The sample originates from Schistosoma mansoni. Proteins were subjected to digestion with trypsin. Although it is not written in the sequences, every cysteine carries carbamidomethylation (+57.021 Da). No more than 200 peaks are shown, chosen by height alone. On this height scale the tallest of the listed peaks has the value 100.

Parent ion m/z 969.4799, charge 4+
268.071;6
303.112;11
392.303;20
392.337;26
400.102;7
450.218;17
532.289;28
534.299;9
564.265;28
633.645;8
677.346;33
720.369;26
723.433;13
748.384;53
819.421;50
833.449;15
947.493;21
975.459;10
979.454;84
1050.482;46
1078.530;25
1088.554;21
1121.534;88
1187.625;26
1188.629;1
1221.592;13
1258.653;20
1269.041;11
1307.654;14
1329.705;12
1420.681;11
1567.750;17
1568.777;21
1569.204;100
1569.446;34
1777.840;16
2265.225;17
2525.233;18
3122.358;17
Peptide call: ADLPSHVLNMLDNFPPSLHPMSQLVAACAALNSESK
Match confidence: 0.90
Monoisotopic mass: 3873.8852 Da | Matched intensity: 58% | Bond coverage: 14 of 35 | From protein: Citrate synthase (A0A3Q0KVH9) | Position in protein: 146-181 | Organism: Schistosoma mansoni | Residues whose order the peaks leave open: A1-V7, L11-N13, P15-V25, S33-K36
Fragment assignments:
450.218: y4
564.265: y5
677.346: y6
748.384: y7
819.421: y8
979.454: y9
1050.482: y10
1121.534: y11
720.369: b7
833.449: b8
947.493: b9
1078.530: b10
1420.681: b13
1567.750: b14
2525.233: b23-NH3
303.112: internal AAC
532.289: internal PPSLH
534.299: internal PSHVL